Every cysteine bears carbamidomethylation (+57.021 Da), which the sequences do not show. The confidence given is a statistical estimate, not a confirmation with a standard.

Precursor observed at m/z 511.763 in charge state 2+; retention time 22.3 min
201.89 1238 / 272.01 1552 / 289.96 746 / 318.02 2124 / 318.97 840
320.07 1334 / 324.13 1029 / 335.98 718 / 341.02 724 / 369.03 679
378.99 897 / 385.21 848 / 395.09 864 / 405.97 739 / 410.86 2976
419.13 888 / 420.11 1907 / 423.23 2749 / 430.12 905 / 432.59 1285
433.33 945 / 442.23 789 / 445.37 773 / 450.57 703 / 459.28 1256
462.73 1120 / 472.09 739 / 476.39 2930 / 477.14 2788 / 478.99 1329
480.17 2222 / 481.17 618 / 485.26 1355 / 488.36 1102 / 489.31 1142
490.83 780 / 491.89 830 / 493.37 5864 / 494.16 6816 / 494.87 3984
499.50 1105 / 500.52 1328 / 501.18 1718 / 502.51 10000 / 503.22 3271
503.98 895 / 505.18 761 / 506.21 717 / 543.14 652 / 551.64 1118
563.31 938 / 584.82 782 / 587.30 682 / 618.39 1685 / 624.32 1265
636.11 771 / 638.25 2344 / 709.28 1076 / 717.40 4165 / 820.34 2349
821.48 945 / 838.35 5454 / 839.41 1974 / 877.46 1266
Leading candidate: LAEASATTMK
Estimated confidence: 0.99
Modifications: none | Molecular formula: C42H75N11O16S | Monoisotopic mass: 1021.5114 Da | Matched intensity: 27% | Observed mass: 1021.511 Da | Order not fixed by the main ion series: L1-A2, T8-K10
Labelled peaks:
201.89 1238 (unassigned) / 272.01 1552 (unassigned) / 289.96 746 (unassigned) / 318.02 2124 (unassigned) / 318.97 840 (unassigned)
320.07 1334 (unassigned) / 324.13 1029 (unassigned) / 335.98 718 (unassigned) / 341.02 724 (unassigned) / 369.03 679 (unassigned)
378.99 897 (y3) / 385.21 848 (b4) / 395.09 864 (unassigned) / 405.97 739 (unassigned) / 410.86 2976 (unassigned)
419.13 888 (unassigned) / 420.11 1907 (unassigned) / 423.23 2749 (unassigned) / 430.12 905 (unassigned) / 432.59 1285 (unassigned)
433.33 945 (unassigned) / 442.23 789 (unassigned) / 445.37 773 (unassigned) / 450.57 703 (unassigned) / 459.28 1256 (unassigned)
462.73 1120 (unassigned) / 472.09 739 (b5) / 476.39 2930 (unassigned) / 477.14 2788 (unassigned) / 478.99 1329 (unassigned)
480.17 2222 (y4) / 481.17 618 (y4 13C) / 485.26 1355 (unassigned) / 488.36 1102 (unassigned) / 489.31 1142 (unassigned)
490.83 780 (unassigned) / 491.89 830 (unassigned) / 493.37 5864 (unassigned) / 494.16 6816 (unassigned) / 494.87 3984 (unassigned)
499.50 1105 (unassigned) / 500.52 1328 (unassigned) / 501.18 1718 (unassigned) / 502.51 10000 (precursor-H2O 2+) / 503.22 3271 (unassigned)
503.98 895 (unassigned) / 505.18 761 (unassigned) / 506.21 717 (unassigned) / 543.14 652 (b6) / 551.64 1118 (unassigned)
563.31 938 (unassigned) / 584.82 782 (unassigned) / 587.30 682 (unassigned) / 618.39 1685 (unassigned) / 624.32 1265 (unassigned)
636.11 771 (unassigned) / 638.25 2344 (y6) / 709.28 1076 (y7) / 717.40 4165 (unassigned) / 820.34 2349 (y8-H2O)
821.48 945 (y8-H2O 13C) / 838.35 5454 (y8) / 839.41 1974 (y8 13C) / 877.46 1266 (unassigned)

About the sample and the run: The digesting enzyme was trypsin. How were the ions fragmented? By CID. Fragment masses are of low resolution, good to about 0.5 m/z.